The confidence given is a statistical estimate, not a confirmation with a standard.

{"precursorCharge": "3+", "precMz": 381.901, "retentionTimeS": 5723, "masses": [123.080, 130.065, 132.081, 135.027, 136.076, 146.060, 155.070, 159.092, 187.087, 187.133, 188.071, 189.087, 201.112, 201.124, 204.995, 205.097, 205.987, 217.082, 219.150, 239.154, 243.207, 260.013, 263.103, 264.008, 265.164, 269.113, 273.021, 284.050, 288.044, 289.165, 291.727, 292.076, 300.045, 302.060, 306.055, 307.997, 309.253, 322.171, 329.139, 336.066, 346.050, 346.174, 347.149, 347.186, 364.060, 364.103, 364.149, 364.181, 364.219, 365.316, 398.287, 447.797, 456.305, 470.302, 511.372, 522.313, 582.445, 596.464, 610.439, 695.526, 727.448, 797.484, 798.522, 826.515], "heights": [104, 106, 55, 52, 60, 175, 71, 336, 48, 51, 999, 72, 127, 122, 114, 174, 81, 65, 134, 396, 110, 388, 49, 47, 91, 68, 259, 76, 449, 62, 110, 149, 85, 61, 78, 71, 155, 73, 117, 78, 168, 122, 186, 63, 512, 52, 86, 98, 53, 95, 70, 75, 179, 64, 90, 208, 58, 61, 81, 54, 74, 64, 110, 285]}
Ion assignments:
* 205.097 = y1
* 398.287 = b3
* 511.372 = b4
* 610.439 = b5
* 826.515 = b7
* 470.302 = b8²⁺
* 187.087 = y1-H2O
* 582.445 = a5
* 798.522 = a7
* 159.092 = imm(W)
Candidates:
  RLKLVSELW, good, 90%
Elemental formula: C54H90N14O13; Theoretical neutral mass: 1142.6812 Da; Bond coverage: 5 of 8; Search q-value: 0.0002; Taxon: Homo sapiens; Neutral mass: 1142.681 Da; Order not fixed by the main ion series: R1-K3, S6-E7

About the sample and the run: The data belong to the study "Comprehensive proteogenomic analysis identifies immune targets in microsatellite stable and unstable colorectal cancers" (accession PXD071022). Species sampled: Homo sapiens. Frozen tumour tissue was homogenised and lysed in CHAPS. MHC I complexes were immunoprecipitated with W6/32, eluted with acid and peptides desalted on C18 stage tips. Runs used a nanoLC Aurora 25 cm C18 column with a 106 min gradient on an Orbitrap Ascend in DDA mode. These are peptides measured without any protease digest. Instrument: Orbitrap Ascend.